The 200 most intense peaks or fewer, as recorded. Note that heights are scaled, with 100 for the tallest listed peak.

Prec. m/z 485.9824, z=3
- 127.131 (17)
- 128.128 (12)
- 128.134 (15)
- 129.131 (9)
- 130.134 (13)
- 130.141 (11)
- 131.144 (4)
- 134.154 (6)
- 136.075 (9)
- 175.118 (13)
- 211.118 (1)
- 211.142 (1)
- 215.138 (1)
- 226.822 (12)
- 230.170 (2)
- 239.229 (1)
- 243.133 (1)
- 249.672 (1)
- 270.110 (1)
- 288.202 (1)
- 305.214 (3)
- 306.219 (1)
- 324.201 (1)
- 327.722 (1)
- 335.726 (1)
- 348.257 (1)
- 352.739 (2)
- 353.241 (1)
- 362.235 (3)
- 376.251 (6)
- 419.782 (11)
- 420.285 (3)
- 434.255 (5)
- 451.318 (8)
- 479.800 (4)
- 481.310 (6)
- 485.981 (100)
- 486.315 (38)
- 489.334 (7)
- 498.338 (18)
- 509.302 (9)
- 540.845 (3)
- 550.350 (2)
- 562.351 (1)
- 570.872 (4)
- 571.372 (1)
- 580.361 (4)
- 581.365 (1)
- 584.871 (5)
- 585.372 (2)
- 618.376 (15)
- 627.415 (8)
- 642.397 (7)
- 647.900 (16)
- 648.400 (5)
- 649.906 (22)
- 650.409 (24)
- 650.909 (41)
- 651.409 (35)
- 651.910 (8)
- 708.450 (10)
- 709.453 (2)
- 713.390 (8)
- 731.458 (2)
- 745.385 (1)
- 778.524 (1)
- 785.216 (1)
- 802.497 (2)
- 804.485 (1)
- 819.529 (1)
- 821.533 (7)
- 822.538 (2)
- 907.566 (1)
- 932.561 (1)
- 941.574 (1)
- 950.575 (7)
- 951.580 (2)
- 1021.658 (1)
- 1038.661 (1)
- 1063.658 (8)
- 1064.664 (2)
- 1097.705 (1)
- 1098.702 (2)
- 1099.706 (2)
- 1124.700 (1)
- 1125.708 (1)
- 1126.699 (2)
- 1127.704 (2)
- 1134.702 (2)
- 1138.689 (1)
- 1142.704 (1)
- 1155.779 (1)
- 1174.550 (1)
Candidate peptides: {"(+304.21)-ALELARPLLR": "99%"}
Mods: a TMTpro tag on the N-terminus; Calculated monoisotopic mass: 1454.9258 Da; Backbone bonds with an ion: 8 of 9; Precursor neutral mass: 1454.925 Da; Residues the ladder does not order: P7-L8
Ions assigned: reporter = 127.131, reporter = 128.128, reporter = 128.134, reporter = 129.131, reporter = 130.134, reporter = 130.141, reporter = 131.144, reporter = 134.154, y1 = 175.118, y4++ = 249.672, y2 = 288.202, whole tag = 305.214, whole tag isotope = 306.219, y5++ = 327.722, a1 = 348.257, b1 = 376.251, y7++ = 419.782, y7++ isotope = 420.285, b6++ = 479.800, y4-NH3 = 481.310, parent+++ = 485.981, parent+++ isotope = 486.315, b2 = 489.334, y4 = 498.338, y9++ = 540.845, b8++ = 584.871, b8++ isotope = 585.372, b3 = 618.376, y6-NH3 = 708.450, y6-NH3 isotope = 709.453, b4 = 731.458, b5 = 802.497, y7-NH3 = 821.533, y7-NH3 isotope = 822.538, b6-NH3 = 941.574, y8-NH3 = 950.575, y8-NH3 isotope = 951.580, y9-NH3 = 1063.658, y9-NH3 isotope = 1064.664

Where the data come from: Proteins were proteolysed with trypsin. Instrument for these spectra: Orbitrap Fusion Lumos.